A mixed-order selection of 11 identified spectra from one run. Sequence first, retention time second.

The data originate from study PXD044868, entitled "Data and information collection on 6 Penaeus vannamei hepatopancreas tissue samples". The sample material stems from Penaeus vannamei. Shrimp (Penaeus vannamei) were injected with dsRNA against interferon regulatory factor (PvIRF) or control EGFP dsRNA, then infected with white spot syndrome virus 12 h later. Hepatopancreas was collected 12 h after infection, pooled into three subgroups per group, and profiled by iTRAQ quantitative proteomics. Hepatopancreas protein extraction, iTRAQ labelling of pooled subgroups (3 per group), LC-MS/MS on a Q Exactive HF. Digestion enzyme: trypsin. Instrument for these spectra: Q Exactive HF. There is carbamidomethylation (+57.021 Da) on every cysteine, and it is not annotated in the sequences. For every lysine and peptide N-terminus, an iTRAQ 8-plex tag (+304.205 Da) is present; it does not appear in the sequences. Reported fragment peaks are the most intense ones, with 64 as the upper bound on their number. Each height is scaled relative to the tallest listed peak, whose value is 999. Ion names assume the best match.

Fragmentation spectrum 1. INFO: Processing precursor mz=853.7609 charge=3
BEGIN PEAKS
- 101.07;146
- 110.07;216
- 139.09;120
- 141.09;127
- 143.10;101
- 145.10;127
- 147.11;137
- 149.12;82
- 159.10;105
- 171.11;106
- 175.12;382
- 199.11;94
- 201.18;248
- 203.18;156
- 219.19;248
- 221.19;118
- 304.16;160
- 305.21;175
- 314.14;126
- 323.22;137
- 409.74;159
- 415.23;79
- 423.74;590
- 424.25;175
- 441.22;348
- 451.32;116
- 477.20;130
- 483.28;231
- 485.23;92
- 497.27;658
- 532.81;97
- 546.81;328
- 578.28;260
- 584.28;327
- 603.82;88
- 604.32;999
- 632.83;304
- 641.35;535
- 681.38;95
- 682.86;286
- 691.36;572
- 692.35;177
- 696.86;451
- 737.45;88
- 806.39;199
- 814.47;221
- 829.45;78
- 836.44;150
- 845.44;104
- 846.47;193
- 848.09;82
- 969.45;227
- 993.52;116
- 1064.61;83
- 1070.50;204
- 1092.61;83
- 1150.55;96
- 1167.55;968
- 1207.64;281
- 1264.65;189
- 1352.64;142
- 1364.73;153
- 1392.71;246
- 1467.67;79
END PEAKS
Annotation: 101.07 -> imm Q; 110.07 -> imm H; 171.11 -> int(PT-CO); 175.12 -> y1; 199.11 -> int(PT); 304.16 -> y2; 415.23 -> b4-NH3++; 423.74 -> b4++; 441.22 -> y3; 477.20 -> int(PTYD); 485.23 -> y7++; 497.27 -> b5++; 546.81 -> b6++; 578.28 -> y4; 584.28 -> y9++; 604.32 -> b7++; 632.83 -> b8++; 691.36 -> y5; 696.86 -> b9++; 806.39 -> y6; 829.45 -> b4-NH3; 846.47 -> b4; 848.09 -> precursor-NH3+++; 969.45 -> y7; 1064.61 -> a6; 1070.50 -> y8; 1092.61 -> b6; 1167.55 -> y9; 1207.64 -> b7; 1264.65 -> b8; 1352.64 -> y11; 1364.73 -> a9; 1392.71 -> b9; 1467.67 -> y12
Top candidate: RQQEFVDGQPTYDLHHER
How sure: confident, 99%
RT: 25.7 min

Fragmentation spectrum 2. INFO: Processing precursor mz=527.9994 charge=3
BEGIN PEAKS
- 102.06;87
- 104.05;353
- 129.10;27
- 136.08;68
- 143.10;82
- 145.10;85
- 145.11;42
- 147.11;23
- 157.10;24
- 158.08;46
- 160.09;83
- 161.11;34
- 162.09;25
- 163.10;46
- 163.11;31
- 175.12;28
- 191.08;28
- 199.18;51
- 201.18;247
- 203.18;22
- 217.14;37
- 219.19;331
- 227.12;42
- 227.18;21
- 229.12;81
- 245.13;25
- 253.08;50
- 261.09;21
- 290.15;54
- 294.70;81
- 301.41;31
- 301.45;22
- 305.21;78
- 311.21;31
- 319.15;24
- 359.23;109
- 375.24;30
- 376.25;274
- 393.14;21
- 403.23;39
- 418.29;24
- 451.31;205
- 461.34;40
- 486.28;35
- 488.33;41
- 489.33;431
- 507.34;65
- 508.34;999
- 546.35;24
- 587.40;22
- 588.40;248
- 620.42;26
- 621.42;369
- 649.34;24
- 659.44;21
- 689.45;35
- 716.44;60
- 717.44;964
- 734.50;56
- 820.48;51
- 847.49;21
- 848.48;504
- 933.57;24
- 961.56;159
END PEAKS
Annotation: 102.06 -> imm E; 104.05 -> imm M; 199.18 -> int(LI-CO); 217.14 -> int(ML-CO); 227.18 -> int(LI); 229.12 -> int(VE); 245.13 -> int(ML); 261.09 -> int(EM); 305.21 -> tag ion; 311.21 -> y3++; 376.25 -> b1; 451.31 -> y1; 461.34 -> a2; 489.33 -> b2; 508.34 -> y2; 588.40 -> b3; 621.42 -> y3; 689.45 -> a4; 717.44 -> b4; 734.50 -> y4; 820.48 -> a5; 848.48 -> b5; 933.57 -> a6; 961.56 -> b6
Top candidate: AIVEMLIGK
How sure: confident, 99%
RT: 55.0 min

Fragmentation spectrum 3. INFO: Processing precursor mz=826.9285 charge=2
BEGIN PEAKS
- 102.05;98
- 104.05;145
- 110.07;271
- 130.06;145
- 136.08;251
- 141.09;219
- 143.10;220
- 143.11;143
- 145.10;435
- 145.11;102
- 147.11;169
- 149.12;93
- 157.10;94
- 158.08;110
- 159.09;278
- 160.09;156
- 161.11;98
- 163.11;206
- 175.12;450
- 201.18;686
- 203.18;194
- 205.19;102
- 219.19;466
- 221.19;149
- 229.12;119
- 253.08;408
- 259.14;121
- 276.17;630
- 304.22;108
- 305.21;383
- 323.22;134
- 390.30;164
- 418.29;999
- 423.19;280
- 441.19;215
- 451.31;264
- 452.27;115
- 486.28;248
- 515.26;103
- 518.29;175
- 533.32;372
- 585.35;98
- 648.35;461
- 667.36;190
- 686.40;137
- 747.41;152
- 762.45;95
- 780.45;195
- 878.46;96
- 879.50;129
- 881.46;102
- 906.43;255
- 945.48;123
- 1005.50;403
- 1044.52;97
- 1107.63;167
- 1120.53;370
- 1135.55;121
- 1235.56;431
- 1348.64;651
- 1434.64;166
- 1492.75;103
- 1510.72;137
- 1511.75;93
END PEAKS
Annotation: 102.05 -> imm E; 104.05 -> imm M; 175.12 -> y1; 259.14 -> y2-NH3; 276.17 -> y2; 390.30 -> a1; 418.29 -> b1; 518.29 -> y4; 533.32 -> b2; 648.35 -> b3; 747.41 -> b4; 878.46 -> b5; 906.43 -> y7; 1005.50 -> y8; 1120.53 -> y9; 1135.55 -> b7; 1235.56 -> y10
Top candidate: IDDVMQELETR
How sure: confident, 99%
RT: 54.2 min

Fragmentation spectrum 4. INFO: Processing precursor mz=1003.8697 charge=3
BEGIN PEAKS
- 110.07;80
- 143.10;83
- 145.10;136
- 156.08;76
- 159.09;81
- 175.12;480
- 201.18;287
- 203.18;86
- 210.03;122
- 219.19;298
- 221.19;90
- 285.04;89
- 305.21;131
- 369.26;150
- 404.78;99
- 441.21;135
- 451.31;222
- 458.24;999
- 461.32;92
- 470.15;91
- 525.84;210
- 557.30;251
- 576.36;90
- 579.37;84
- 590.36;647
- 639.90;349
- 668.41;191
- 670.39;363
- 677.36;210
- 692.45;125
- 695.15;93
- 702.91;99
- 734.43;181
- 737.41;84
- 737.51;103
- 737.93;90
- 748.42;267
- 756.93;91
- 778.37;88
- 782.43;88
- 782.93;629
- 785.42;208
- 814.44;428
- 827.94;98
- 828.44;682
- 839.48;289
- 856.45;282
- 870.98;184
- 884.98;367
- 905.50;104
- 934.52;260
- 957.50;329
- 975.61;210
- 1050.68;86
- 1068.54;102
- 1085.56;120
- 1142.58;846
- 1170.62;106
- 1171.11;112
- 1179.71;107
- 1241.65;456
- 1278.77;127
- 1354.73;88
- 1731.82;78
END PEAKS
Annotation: 175.12 -> y1; 369.26 -> b1++; 404.78 -> b2++; 441.21 -> y4-NH3; 458.24 -> y4; 461.32 -> b3++; 525.84 -> b4++; 557.30 -> y5; 590.36 -> b5++; 639.90 -> b6++; 668.41 -> b7++; 670.39 -> y6; 737.51 -> b1; 748.42 -> b8++; 785.42 -> y7; 828.44 -> b9++; 856.45 -> y8; 884.98 -> b10++; 934.52 -> b11++; 957.50 -> y9; 1050.68 -> b4; 1068.54 -> y10-NH3; 1085.56 -> y10; 1142.58 -> y11; 1170.62 -> b16++; 1179.71 -> b5; 1241.65 -> y12; 1278.77 -> b6; 1354.73 -> y13; 1731.82 -> y16
Top candidate: KALEEVGCCIVGQTADIVPADR
How sure: confident, 99%
RT: 50.1 min

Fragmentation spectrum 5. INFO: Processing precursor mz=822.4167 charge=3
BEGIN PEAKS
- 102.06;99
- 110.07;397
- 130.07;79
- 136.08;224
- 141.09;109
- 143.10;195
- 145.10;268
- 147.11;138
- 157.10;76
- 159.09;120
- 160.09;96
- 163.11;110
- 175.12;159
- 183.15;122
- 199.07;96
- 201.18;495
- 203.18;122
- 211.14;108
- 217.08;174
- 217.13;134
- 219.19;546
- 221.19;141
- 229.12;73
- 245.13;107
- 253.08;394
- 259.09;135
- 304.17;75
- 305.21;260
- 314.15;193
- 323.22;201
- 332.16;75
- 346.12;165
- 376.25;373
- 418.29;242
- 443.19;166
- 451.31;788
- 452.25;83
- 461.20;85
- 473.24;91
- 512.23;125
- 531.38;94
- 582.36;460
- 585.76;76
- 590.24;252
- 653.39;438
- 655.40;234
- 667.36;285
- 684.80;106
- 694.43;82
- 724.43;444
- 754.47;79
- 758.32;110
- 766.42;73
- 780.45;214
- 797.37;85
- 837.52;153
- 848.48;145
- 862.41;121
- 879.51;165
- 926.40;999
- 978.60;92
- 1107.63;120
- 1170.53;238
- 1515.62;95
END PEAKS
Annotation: 102.06 -> imm E; 305.21 -> tag ion; 314.15 -> int(PFS-H2O); 332.16 -> int(PFS); 346.12 -> int(EDT); 451.31 -> y1; 452.25 -> b1; 461.20 -> int(EPFS); 582.36 -> y2; 590.24 -> int(PFSEE); 653.39 -> y3; 724.43 -> y4; 797.37 -> b4; 837.52 -> y5; 862.41 -> b5-CH4SO; 926.40 -> b5; 1170.53 -> b7; 1515.62 -> b10
Top candidate: M(ox)EDTEPFSEELLAAMK
How sure: confident, 99%
RT: 54.1 min

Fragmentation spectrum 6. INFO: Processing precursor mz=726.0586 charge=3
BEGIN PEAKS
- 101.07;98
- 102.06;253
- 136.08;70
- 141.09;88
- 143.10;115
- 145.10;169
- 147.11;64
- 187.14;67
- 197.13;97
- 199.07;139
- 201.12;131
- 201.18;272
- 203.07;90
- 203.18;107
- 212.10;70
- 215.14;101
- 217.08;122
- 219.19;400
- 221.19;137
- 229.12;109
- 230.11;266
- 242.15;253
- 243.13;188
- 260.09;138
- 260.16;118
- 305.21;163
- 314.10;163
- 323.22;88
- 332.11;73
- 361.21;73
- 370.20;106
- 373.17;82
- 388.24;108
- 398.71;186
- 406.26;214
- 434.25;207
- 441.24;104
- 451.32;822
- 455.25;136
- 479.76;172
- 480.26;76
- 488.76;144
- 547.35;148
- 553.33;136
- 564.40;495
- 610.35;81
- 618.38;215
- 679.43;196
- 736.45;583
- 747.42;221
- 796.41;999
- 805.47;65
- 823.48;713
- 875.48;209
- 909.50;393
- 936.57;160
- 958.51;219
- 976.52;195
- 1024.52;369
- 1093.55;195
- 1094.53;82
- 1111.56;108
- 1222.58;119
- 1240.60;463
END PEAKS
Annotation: 102.06 -> imm E; 199.07 -> int(SE-H2O); 201.12 -> int(LS); 203.07 -> int(DS); 215.14 -> int(EL-CO); 217.08 -> int(SE); 229.12 -> int(ID); 243.13 -> int(EL); 260.09 -> int(SGD); 305.21 -> tag ion; 314.10 -> int(DSE-H2O); 332.11 -> int(DSE); 373.17 -> int(LSGD); 406.26 -> b1; 451.32 -> y1; 553.33 -> b2; 564.40 -> y2; 610.35 -> b3; 679.43 -> y3; 736.45 -> y4; 796.41 -> b5; 805.47 -> y5-H2O; 823.48 -> y5; 909.50 -> b6; 936.57 -> y6; 1024.52 -> b7; 1093.55 -> b8-H2O; 1111.56 -> b8; 1222.58 -> b9-H2O; 1240.60 -> b9
Top candidate: TFGDAIDSELSGDLK
How sure: confident, 99%
RT: 48.9 min

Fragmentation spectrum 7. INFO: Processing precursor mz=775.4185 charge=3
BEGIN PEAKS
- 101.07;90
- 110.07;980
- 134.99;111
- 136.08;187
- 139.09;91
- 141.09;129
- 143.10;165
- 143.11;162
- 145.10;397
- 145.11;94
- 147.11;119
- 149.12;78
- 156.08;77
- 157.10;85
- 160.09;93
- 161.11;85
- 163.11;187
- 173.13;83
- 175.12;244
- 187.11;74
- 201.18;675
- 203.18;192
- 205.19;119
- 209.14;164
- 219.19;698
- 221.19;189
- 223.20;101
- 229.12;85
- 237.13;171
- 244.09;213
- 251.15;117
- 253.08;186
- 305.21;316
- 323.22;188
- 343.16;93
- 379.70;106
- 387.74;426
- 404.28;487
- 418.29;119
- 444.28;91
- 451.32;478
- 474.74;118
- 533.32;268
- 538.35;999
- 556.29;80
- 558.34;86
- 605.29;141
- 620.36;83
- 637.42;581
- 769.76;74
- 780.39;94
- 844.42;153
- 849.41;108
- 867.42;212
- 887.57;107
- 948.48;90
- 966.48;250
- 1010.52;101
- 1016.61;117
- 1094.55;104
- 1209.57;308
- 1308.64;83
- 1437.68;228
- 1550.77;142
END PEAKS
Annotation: 101.07 -> imm Q; 110.07 -> imm H; 187.11 -> int(SV); 209.14 -> int(HV-CO); 229.12 -> int(VE); 237.13 -> int(HV); 244.09 -> int(QD); 251.15 -> int(IH); 343.16 -> int(VQD); 387.74 -> y4++; 404.28 -> b1; 444.28 -> y5++; 451.32 -> y1; 533.32 -> b2; 538.35 -> y2; 558.34 -> y7++; 620.36 -> b3; 637.42 -> y3; 780.39 -> b4; 844.42 -> b12++; 849.41 -> b5-H2O; 867.42 -> b5; 887.57 -> y5; 948.48 -> b6-H2O; 966.48 -> b6; 1016.61 -> y6; 1094.55 -> b7; 1209.57 -> b8; 1308.64 -> b9; 1437.68 -> b10; 1550.77 -> b11
Top candidate: VESCSVQDVEIHVSK
How sure: confident, 99%
RT: 35.9 min

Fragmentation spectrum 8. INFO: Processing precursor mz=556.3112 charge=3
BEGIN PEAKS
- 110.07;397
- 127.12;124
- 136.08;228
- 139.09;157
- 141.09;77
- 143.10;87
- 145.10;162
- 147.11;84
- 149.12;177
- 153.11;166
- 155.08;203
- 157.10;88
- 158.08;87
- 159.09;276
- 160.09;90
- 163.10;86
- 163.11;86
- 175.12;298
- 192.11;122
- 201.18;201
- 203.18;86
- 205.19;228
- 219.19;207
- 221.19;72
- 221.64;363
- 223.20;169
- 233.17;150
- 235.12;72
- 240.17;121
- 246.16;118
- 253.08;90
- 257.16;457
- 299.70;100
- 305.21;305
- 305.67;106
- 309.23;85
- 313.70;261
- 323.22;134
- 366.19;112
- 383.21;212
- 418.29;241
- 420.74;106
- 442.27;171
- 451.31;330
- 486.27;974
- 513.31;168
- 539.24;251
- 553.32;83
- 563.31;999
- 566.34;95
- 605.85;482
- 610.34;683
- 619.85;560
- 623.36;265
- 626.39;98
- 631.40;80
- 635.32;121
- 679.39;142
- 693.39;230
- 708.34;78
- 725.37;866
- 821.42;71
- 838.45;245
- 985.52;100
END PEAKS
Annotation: 110.07 -> imm H; 159.09 -> imm W; 221.64 -> b1++; 257.16 -> b2++; 313.70 -> b3++; 420.74 -> b5-H2O++; 442.27 -> b1; 451.31 -> y1; 513.31 -> b2; 566.34 -> y2; 623.36 -> y3; 626.39 -> b3
Top candidate: HALMTWGDK
How sure: confident, 98%
RT: 34.9 min

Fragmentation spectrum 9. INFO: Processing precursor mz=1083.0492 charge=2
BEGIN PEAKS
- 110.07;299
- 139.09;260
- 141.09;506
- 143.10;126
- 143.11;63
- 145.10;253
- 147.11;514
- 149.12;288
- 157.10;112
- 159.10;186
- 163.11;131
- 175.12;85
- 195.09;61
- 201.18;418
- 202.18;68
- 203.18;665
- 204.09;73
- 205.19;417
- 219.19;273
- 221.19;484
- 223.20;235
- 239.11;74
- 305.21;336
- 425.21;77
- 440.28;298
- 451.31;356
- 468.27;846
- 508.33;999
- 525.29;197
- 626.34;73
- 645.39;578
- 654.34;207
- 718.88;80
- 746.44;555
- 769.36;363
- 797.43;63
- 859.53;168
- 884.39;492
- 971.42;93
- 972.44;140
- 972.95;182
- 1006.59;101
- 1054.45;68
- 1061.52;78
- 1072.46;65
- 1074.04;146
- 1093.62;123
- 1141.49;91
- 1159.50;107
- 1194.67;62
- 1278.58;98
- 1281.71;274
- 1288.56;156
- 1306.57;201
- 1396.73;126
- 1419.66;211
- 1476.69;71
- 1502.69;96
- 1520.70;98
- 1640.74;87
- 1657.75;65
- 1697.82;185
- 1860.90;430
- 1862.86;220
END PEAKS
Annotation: 110.07 -> imm H; 195.09 -> int(HG); 239.11 -> int(TH); 440.28 -> a1; 451.31 -> y1; 468.27 -> b1; 508.33 -> y2; 525.29 -> b2; 626.34 -> a3; 645.39 -> y3; 654.34 -> b3; 746.44 -> y4; 769.36 -> b4; 859.53 -> y5; 884.39 -> b5; 971.42 -> b6; 1006.59 -> y6; 1054.45 -> b7-H2O; 1072.46 -> b7; 1074.04 -> precursor-H2O++; 1093.62 -> y7; 1141.49 -> b8-H2O; 1159.50 -> b8; 1194.67 -> y8; 1281.71 -> y9; 1288.56 -> b9-H2O; 1306.57 -> b9; 1396.73 -> y10; 1419.66 -> b10; 1502.69 -> b11-H2O; 1520.70 -> b11; 1657.75 -> b12; 1697.82 -> y13
Top candidate: YGEDDSTSFITHGK
How sure: confident, 99%
RT: 32.1 min

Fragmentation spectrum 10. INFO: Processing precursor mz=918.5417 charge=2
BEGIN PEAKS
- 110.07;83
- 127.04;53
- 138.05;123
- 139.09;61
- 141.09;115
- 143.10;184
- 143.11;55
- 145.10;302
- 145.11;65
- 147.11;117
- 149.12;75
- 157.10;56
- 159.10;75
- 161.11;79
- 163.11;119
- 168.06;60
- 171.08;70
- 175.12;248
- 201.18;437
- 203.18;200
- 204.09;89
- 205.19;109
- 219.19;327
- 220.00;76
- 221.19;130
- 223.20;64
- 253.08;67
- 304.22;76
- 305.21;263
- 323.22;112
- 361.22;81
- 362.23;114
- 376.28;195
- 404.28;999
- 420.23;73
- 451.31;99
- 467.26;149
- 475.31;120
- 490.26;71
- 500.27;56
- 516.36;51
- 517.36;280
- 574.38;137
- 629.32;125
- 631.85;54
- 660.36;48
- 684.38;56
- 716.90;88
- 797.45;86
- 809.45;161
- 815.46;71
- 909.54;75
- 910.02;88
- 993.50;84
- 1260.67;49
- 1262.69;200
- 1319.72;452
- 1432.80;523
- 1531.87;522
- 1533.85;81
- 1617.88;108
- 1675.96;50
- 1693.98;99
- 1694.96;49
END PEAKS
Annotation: 175.12 -> y1; 305.21 -> tag ion; 361.22 -> y3; 376.28 -> a1; 404.28 -> b1; 490.26 -> y4; 517.36 -> b2; 574.38 -> b3; 631.85 -> y9++; 660.36 -> y10++; 716.90 -> y11++; 909.54 -> precursor-H2O++; 910.02 -> precursor-NH3++; 1262.69 -> y9; 1319.72 -> y10; 1432.80 -> y11
Top candidate: VIGPGGKEESVR
How sure: confident, 98%
RT: 25.1 min

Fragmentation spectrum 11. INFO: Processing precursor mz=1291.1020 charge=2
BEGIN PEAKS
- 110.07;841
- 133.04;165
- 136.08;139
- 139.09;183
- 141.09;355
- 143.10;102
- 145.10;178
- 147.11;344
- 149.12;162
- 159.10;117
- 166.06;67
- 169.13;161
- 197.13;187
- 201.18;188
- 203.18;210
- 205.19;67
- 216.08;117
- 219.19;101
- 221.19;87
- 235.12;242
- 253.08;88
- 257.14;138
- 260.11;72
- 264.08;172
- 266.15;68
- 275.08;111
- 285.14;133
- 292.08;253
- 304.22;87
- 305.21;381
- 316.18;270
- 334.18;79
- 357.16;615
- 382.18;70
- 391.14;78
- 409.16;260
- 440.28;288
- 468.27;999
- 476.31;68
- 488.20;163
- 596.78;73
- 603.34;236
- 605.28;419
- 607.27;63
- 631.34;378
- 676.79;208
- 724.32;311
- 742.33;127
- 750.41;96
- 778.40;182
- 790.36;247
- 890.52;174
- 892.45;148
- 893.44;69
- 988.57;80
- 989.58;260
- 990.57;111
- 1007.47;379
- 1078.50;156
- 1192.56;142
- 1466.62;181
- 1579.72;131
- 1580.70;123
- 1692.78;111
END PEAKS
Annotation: 110.07 -> imm H; 133.04 -> imm C(cam); 136.08 -> imm Y; 169.13 -> int(PV-CO); 197.13 -> int(PV); 235.12 -> int(HP); 257.14 -> int(FH-CO); 260.11 -> int(VC); 264.08 -> int(CM-CO); 275.08 -> int(NC); 285.14 -> int(FH); 292.08 -> int(CM); 334.18 -> int(HPV); 357.16 -> int(PVC); 382.18 -> int(FHP); 391.14 -> y3-H2O; 409.16 -> y3; 440.28 -> a1; 468.27 -> b1; 488.20 -> int(PVCM); 603.34 -> a2; 605.28 -> y5; 631.34 -> b2; 742.33 -> y6; 750.41 -> a3; 778.40 -> b3; 892.45 -> b4; 1007.47 -> b5; 1078.50 -> b6; 1192.56 -> b7; 1466.62 -> b9; 1579.72 -> b10; 1692.78 -> b11
Top candidate: YYFNDANCNLIFHPVCMV
How sure: confident, 99%
RT: 54.9 min